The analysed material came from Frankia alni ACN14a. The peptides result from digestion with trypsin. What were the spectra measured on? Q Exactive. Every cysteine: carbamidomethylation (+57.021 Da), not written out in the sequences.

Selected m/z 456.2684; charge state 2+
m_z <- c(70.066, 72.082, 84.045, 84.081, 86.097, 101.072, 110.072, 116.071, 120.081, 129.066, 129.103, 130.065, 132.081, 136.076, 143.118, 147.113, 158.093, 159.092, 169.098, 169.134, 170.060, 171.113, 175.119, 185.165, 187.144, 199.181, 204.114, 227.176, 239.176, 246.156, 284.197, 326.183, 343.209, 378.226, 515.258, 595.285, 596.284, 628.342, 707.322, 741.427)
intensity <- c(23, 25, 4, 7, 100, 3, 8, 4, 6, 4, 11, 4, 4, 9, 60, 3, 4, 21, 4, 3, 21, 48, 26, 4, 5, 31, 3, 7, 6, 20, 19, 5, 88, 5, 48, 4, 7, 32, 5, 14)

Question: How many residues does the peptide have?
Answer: The peptide is 9 residues long.

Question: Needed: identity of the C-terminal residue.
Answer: Residue: arginine (R).

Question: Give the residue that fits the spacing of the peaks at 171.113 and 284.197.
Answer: Observed 113.084, residue mass 113.084, matched to leucine or isoleucine (L/I).

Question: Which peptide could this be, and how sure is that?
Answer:
* AVIIGDPAR (firm, 99%)

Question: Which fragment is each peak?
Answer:
mz,ion
86.097,L/I immonium
343.209,y3
143.118,a2
171.113,b2
515.258,y5
628.342,y6
199.181,int. II-CO
175.119,y1
72.082,V immonium
70.066,P immonium
246.156,y2
284.197,b3
741.427,y7
227.176,int. II
326.183,y3-NH3
169.098,int. PA
158.093,y1-NH3

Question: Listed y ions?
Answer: y1, y2, y3, y5, y6 and y7.

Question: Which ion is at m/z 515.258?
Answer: At m/z 515.258: y5, corresponding to the last 5 residues (GDPAR), charge 1+.

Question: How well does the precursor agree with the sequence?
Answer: Calculated m/z: 456.2691; error: -1.5 ppm.

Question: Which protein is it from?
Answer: Valine dehydrogenase (ValDH) (vdh, Q0RUC9), residues 80 to 88.